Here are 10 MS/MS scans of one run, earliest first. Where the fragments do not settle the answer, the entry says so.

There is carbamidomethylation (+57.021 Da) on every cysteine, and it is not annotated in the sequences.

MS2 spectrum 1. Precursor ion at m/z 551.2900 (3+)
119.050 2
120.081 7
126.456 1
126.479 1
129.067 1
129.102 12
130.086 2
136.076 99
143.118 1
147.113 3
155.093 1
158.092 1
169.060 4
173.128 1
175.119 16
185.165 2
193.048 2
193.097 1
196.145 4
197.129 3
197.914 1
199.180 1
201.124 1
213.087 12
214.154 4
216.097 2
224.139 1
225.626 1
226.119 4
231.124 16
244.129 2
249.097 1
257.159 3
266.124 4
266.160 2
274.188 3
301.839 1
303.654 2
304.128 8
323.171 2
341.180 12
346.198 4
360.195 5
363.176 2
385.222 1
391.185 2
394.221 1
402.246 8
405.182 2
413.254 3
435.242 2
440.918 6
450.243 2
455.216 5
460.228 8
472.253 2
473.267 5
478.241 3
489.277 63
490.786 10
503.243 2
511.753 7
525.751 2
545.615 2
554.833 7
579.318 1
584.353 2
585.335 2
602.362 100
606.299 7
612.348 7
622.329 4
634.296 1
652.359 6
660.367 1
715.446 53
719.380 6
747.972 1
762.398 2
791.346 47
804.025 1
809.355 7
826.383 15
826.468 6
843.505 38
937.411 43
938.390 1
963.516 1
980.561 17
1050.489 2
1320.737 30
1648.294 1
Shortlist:
1. (-17.03)-QGYPDKHQILSQVR | 99%
Interpreted peaks: y1 = 175.119 | y2 = 274.188 | y3 = 402.246 | y4 = 489.277 | y5 = 602.362 | y6 = 715.446 | y7 = 843.505 | y8 = 980.561 | y8++ = 490.786 | y9++ = 554.833 | y10++ = 612.348 | y11 = 1320.737 | y11+++ = 440.918 | b2 = 169.060 | b7 = 809.355 | b7++ = 405.182 | b8 = 937.411 | b9++ = 525.751 | y1-NH3 = 158.092 | y2-NH3 = 257.159 | y3-NH3 = 385.222 | y4-NH3 = 472.253 | y5-H2O = 584.353 | y5-NH3 = 585.335 | y7-H2O++ = 413.254 | y11-NH3++ = 652.359 | y13-NH3++ = 762.398 | b7-H2O = 791.346 | a3 = 304.128 | precursor-NH3+++ = 545.615 | LS-CO internal = 173.128 | LS internal = 201.124 | PD internal = 213.087 | SQ internal = 216.097 | DK internal = 244.129 | HQ internal = 266.124 | KH internal = 266.160 | PDK internal = 341.180 | KHQ internal = 394.221 | PDKH internal = 478.241 | PDKHQ internal = 606.299 | PDKHQI internal = 719.380 | immonium Y = 136.076

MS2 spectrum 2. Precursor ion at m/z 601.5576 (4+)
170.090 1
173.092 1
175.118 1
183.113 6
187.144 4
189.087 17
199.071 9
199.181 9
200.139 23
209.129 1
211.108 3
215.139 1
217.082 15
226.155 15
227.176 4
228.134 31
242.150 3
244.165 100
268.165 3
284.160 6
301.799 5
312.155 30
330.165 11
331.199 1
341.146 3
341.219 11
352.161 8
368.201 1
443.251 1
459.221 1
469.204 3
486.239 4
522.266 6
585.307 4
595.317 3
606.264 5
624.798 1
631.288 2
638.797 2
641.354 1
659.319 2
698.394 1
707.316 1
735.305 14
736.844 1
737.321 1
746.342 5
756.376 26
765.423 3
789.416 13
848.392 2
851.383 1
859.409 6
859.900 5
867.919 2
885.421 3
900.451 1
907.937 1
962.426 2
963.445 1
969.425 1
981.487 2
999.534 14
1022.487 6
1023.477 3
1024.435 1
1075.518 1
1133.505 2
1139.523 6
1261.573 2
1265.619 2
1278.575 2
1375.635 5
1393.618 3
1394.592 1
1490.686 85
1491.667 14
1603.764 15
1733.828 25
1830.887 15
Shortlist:
1. DTILNLPDQQHEPHGLHVDPK | 99%
Interpreted peaks: y2 = 244.165 | y5 = 595.317 | y7 = 765.423 | y9 = 999.534 | y15 = 1733.828 | b2 = 217.082 | b3 = 330.165 | b4 = 443.251 | y2-H2O = 226.155 | b2-H2O = 199.071 | b3-H2O = 312.155 | a2 = 189.087 | PDQ internal = 341.146 | ILN internal = 341.219 | HVD internal = 352.161 | PDQQ internal = 469.204 | PDQQH internal = 606.264 | PHGLHV internal = 641.354 | PDQQHE internal = 735.305

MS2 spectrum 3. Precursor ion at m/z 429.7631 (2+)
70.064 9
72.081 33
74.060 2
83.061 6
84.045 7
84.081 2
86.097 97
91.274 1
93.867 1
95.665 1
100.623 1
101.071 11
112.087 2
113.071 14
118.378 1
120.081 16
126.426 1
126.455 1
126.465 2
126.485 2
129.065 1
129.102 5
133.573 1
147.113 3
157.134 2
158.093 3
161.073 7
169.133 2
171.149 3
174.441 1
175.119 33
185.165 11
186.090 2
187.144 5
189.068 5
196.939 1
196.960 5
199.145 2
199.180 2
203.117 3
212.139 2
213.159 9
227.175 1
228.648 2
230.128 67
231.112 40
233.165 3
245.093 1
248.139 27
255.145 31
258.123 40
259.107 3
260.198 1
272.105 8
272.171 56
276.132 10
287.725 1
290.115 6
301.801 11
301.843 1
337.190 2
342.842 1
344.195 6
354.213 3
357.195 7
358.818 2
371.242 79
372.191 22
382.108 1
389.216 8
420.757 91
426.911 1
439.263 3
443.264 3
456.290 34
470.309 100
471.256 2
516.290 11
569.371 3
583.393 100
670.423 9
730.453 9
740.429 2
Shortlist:
1. QFLVVPR | 99%
Interpreted peaks: y1 = 175.119 | y2 = 272.171 | y3 = 371.242 | y4 = 470.309 | y5 = 583.393 | y6 = 730.453 | b2 = 276.132 | b3 = 389.216 | y1-NH3 = 158.093 | y2-NH3 = 255.145 | y3-NH3 = 354.213 | b2-H2O = 258.123 | b2-NH3 = 259.107 | b3-NH3 = 372.191 | b4-NH3 = 471.256 | a1 = 101.071 | a2 = 248.139 | precursor-H2O++ = 420.757 | VV-CO internal = 171.149 | LV-CO internal = 185.165 | VV internal = 199.145 | LV internal = 213.159 | immonium P = 70.064 | immonium V = 72.081 | immonium Q-NH3 = 84.045 | immonium L/I = 86.097 | immonium R-NH3 = 112.087 | immonium F = 120.081

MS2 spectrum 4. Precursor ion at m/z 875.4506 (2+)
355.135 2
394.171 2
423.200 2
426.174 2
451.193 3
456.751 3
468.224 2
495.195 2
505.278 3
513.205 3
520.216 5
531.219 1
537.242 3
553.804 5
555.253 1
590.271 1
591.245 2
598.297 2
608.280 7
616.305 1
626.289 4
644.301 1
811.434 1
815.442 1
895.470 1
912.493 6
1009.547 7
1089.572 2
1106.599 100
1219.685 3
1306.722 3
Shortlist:
1. GGGGGSASIPPPPPAEVFR | 90%
Interpreted peaks: y7 = 815.442 | y8 = 912.493 | y9 = 1009.547 | y9++ = 505.278 | y10 = 1106.599 | y10++ = 553.804 | y11 = 1219.685 | y12 = 1306.722 | b8 = 531.219 | b9 = 644.301 | y8-NH3 = 895.470 | y10-NH3 = 1089.572 | b6-H2O = 355.135 | b7-H2O = 426.174 | b8-H2O = 513.205 | b9-H2O = 626.289 | a9 = 616.305

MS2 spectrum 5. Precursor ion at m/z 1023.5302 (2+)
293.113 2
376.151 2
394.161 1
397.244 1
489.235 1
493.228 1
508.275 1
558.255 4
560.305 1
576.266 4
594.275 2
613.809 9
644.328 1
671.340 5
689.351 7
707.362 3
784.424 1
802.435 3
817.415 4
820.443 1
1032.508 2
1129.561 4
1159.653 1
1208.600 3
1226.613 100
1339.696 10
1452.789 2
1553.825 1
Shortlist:
1. SLYETLLPPSQPQGVSSSR | 90%
Interpreted peaks: y8 = 817.415 | y10 = 1032.508 | y11 = 1129.561 | y12 = 1226.613 | y12++ = 613.809 | y13 = 1339.696 | y14 = 1452.789 | y15 = 1553.825 | b4 = 493.228 | b5 = 594.275 | b6 = 707.362 | b7 = 820.443 | y12-H2O = 1208.600 | b5-H2O = 576.266 | b6-H2O = 689.351 | b7-H2O = 802.435 | YE internal = 293.113 | YET-H2O internal = 376.151 | YET internal = 394.161

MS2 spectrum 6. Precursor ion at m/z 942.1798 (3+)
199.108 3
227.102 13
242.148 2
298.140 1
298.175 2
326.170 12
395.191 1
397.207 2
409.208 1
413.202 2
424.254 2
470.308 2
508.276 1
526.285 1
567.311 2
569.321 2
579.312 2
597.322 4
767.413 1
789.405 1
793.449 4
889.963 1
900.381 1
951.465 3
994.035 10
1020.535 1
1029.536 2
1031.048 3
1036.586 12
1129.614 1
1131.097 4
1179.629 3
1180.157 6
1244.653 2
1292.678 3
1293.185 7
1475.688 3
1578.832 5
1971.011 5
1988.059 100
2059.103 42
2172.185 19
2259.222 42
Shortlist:
1. GLAPEVSLAPLAQPSIEDSRPPEVVPR | 90%
Interpreted peaks: y4 = 470.308 | y7 = 793.449 | y9 = 1036.586 | y14++ = 789.405 | y18++ = 994.035 | y19++ = 1029.536 | y21++ = 1129.614 | b3 = 242.148 | b6 = 567.311 | y19-H2O++ = 1020.535

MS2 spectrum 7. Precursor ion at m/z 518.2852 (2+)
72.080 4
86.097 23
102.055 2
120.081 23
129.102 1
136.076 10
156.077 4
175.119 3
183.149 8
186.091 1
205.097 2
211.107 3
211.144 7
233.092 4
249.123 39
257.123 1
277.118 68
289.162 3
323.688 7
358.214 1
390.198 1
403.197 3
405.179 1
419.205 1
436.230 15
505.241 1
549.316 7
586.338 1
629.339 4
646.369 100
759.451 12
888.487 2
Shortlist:
1. FEIPLFGGR | 99%
Interpreted peaks: y1 = 175.119 | y3 = 289.162 | y4 = 436.230 | y5 = 549.316 | y6 = 646.369 | y6++ = 323.688 | y7 = 759.451 | y8 = 888.487 | b2 = 277.118 | b3 = 390.198 | y4-NH3 = 419.205 | y6-NH3 = 629.339 | a2 = 249.123 | IP-CO internal = 183.149 | FG internal = 205.097 | IP internal = 211.144 | PLF internal = 358.214 | immonium L/I = 86.097 | immonium E = 102.055 | immonium F = 120.081

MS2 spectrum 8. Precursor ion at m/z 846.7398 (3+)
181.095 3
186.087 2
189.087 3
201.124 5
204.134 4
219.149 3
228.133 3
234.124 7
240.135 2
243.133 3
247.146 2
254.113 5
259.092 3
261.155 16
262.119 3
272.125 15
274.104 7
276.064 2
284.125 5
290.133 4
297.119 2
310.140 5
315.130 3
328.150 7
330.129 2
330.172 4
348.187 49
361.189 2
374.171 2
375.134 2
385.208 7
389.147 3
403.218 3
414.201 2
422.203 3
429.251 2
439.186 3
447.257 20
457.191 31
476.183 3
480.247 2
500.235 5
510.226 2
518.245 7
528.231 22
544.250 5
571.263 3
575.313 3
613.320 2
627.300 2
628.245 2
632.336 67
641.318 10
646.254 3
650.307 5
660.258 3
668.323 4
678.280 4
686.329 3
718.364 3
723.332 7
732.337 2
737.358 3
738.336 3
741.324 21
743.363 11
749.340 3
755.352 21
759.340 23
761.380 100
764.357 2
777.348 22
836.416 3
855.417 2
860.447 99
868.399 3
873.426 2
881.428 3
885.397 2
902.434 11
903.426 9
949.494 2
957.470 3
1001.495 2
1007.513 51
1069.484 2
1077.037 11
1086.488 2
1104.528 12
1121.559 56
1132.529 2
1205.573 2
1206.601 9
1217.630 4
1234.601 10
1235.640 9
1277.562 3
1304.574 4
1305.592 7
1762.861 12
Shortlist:
1. TSTIDCVPTEEALNFVEGQVSGGK | 99%
Interpreted peaks: y2 = 204.134 | y3 = 261.155 | y4 = 348.187 | y5 = 447.257 | y6 = 575.313 | y7 = 632.336 | y8 = 761.380 | y9 = 860.447 | y10 = 1007.513 | y11 = 1121.559 | y17++ = 881.428 | b2 = 189.087 | b3 = 290.133 | b4 = 403.218 | b5 = 518.245 | b6 = 678.280 | b7 = 777.348 | b12 = 1304.574 | y4-H2O = 330.172 | y5-H2O = 429.251 | y8-H2O = 743.363 | y11-NH3 = 1104.528 | b3-H2O = 272.125 | b4-H2O = 385.208 | b5-H2O = 500.235 | b6-H2O = 660.258 | b7-H2O = 759.340 | b10-H2O = 1086.488 | GQ internal = 186.087 | FV-CO internal = 219.149 | LN internal = 228.133 | NF-CO internal = 234.124 | FV internal = 247.146 | EE internal = 259.092 | NF internal = 262.119 | DC internal = 276.064 | EGQ-H2O internal = 297.119 | PTE-H2O internal = 310.140 | EGQ internal = 315.130 | PTE internal = 328.150 | EEA internal = 330.129 | NFV internal = 361.189 | DCV internal = 375.134 | IDC internal = 389.147 | VEGQ internal = 414.201 | PTEE internal = 457.191 | PTEEA internal = 528.231 | PTEEAL internal = 641.318

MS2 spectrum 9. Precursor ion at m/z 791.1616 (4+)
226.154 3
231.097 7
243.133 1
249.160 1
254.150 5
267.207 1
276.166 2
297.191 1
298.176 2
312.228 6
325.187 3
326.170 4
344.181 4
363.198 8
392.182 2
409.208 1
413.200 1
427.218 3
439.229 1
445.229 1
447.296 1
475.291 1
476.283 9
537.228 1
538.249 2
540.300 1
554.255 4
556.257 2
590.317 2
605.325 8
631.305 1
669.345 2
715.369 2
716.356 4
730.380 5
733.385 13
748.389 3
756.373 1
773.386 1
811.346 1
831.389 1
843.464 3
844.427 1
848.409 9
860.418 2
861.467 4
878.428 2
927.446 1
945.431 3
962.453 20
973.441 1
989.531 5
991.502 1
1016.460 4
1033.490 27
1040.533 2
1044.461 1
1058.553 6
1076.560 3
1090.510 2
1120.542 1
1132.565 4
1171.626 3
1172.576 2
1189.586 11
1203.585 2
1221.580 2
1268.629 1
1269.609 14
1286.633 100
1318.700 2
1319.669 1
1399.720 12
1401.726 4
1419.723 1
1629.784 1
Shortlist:
1. VVLYDGTLQSLETITELPGVANDQELSTR | 99%
Interpreted peaks: y2 = 276.166 | y3 = 363.198 | y4 = 476.283 | y5 = 605.325 | y6 = 733.385 | y7 = 848.409 | y8 = 962.453 | y9 = 1033.490 | y10 = 1132.565 | y11 = 1189.586 | y12 = 1286.633 | y13 = 1399.720 | b3 = 312.228 | b4 = 475.291 | b5 = 590.317 | b7 = 748.389 | b8 = 861.467 | b9 = 989.531 | b10 = 1076.560 | b12 = 1318.700 | b13 = 1419.723 | y6-H2O = 715.369 | y6-NH3 = 716.356 | y7-NH3 = 831.389 | y8-NH3 = 945.431 | y9-NH3 = 1016.460 | y12-H2O = 1268.629 | y12-NH3 = 1269.609 | y14-NH3++ = 756.373 | b7-H2O = 730.380 | b8-H2O = 843.464 | b10-H2O = 1058.553 | b11-H2O = 1171.626 | b13-H2O = 1401.726 | a4 = 447.296 | ET internal = 231.097 | LE internal = 243.133 | PGV internal = 254.150 | PGVA internal = 325.187 | LET-H2O internal = 326.170 | LET internal = 344.181 | LYD internal = 392.182 | PGVAN internal = 439.229 | ETIT internal = 445.229 | PGVAND internal = 554.255

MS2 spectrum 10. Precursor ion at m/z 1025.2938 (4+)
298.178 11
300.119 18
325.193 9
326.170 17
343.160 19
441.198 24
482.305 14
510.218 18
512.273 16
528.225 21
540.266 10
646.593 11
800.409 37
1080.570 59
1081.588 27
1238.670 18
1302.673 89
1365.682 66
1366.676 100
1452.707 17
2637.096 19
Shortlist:
1. IDSPDLDVTPDSVLILQHIGPIGLHSPGMPEAGMIPIPR | 60%
2. another sequence or form | 40%
Interpreted peaks: y4 = 482.305 | y10 = 1080.570 | y13 = 1365.682 | y14 = 1452.707 | b5 = 528.225 | b5-H2O = 510.218 | y13 isotope = 1366.676

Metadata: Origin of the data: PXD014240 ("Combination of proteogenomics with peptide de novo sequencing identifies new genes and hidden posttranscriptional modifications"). The sample is from Sordaria macrospora. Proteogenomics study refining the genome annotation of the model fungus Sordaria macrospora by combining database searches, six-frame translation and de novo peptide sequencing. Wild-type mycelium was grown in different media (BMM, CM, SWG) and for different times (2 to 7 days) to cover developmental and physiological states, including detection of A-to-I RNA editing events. Recorded for this sample: strain: R19027 (wild type); genotype: wild type; genome: PRJNA391581; material: mycelium; time: 7 days; medium: BMM liquid medium; method: trypsin digestion, pH 8. The protease here was trypsin.